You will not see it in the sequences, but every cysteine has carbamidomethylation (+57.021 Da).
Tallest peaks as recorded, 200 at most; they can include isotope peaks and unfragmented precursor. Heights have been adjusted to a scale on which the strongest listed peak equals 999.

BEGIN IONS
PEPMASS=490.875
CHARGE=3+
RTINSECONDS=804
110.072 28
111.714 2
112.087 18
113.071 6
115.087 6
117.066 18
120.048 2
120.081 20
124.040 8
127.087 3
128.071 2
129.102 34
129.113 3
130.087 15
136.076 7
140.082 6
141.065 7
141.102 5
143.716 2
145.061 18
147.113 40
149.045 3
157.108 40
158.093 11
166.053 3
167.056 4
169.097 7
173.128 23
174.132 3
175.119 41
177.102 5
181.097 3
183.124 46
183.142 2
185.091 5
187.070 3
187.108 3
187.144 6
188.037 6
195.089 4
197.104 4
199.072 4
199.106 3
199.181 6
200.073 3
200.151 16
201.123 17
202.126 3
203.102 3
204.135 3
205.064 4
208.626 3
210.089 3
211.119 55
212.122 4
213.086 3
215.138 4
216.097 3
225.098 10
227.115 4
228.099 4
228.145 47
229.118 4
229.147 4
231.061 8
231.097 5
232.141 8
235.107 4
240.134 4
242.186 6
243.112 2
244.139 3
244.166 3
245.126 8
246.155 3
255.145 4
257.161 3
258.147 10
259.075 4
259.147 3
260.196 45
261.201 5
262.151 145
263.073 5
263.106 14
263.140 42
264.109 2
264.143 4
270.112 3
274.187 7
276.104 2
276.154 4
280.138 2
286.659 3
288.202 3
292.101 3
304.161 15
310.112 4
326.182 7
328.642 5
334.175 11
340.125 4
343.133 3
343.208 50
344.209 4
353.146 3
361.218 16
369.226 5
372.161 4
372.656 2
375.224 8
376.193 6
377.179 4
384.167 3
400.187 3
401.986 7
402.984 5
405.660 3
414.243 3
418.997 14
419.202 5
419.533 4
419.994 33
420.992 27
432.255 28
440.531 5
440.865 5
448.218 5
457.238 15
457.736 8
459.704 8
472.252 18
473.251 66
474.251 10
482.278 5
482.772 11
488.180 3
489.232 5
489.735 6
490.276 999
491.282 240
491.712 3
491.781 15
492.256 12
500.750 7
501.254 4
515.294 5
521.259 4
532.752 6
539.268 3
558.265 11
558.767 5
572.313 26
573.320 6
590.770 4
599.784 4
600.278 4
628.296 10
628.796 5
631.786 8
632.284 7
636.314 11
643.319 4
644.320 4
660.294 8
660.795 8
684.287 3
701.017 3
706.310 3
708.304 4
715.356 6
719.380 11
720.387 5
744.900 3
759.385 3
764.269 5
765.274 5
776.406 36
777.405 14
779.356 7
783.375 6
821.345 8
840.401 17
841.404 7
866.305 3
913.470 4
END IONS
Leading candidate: SGM(+15.99)DSHGFGM(+15.99)ASVR - 99%
Modified residues: oxidation on M3 and oxidation on M10
Elemental formula: C58H91N19O22S2
Monoisotopic mass: 1469.6027 Da
Matched intensity: 16%
Measured neutral mass: 1469.603 Da
Explained peaks: 175.12 = y1 +R, 274.19 = y2 +V, 361.22 = y3 +S, 432.26 = y4 +A, 636.31 = y6 +GM(+15.99), 783.38 = y7 +F, 840.40 = y8 +G, 489.23 = y9²⁺ +H, 532.75 = y10²⁺ +S, 145.06 = b2 +SG, 157.11 = y1-H2O, 158.09 = y1-NH3, 257.16 = y2-NH3, 343.21 = y3-H2O, 414.24 = y4-H2O, 515.29 = y5-CH4SO, 572.31 = y6-CH4SO, 719.38 = y7-CH4SO, 776.41 = y8-CH4SO, 457.24 = y9-CH4SO²⁺, 500.75 = y10-CH4SO²⁺, 228.10 = b3-CH4SO, 117.07 = a2, 110.07 = imm(H), 112.09 = imm(R-NH3), 120.08 = imm(F), 129.11 = imm(R), 344.21 = y3-H2O M+1, 457.74 = y9-CH4SO²⁺ M+1, 489.74 = y9²⁺ M+1, 501.25 = y10-CH4SO²⁺ M+1, 573.32 = y6-CH4SO M+1, 720.39 = y7-CH4SO M+1, 777.41 = y8-CH4SO M+1, 841.40 = y8 M+1

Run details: Protein digestion was performed with trypsin. MS/MS on Q Exactive, fragmentation by HCD.